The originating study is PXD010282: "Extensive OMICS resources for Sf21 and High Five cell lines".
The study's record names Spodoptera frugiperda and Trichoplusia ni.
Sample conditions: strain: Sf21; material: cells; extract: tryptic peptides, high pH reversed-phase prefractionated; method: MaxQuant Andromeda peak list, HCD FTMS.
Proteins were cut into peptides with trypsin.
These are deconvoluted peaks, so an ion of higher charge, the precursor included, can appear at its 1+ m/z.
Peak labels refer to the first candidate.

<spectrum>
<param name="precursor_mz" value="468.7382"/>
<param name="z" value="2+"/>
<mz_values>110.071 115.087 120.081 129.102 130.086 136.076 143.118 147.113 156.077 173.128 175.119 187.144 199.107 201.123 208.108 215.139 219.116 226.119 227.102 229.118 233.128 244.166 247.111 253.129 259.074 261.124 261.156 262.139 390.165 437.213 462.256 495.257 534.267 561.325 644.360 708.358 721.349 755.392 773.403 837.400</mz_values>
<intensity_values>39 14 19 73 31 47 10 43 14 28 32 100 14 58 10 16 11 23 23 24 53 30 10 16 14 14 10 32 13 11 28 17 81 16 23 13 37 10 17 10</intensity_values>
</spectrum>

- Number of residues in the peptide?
  The peptide has 8 residues.

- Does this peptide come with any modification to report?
  Yes, as follows: oxidation on M3.

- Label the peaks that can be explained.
    147.113 y1 +K
  262.139 y2 +D
  462.256 y4 +SI
  561.325 y5 +V
  708.358 y6 +M[Oxidation]
  837.400 y7 +E
  229.118 b2 +VE
  129.102 y1-H2O
  130.086 y1-NH3
  644.360 y6-CH4SO
  773.403 y7-CH4SO
  201.123 a2

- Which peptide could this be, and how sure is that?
  #1 VEM[Oxidation]VSIDK | 99%

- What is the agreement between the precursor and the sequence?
  With a calculated m/z of 468.7390, the error comes to -1.6 ppm.

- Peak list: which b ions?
  b2.

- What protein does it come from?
  Platelet-activating factor acetylhydrolase IB subunit beta homolog (LOC118273188, A0A9R0ENM6, Spodoptera frugiperda), residues 165 to 172; number of other genes with the same peptide: 1.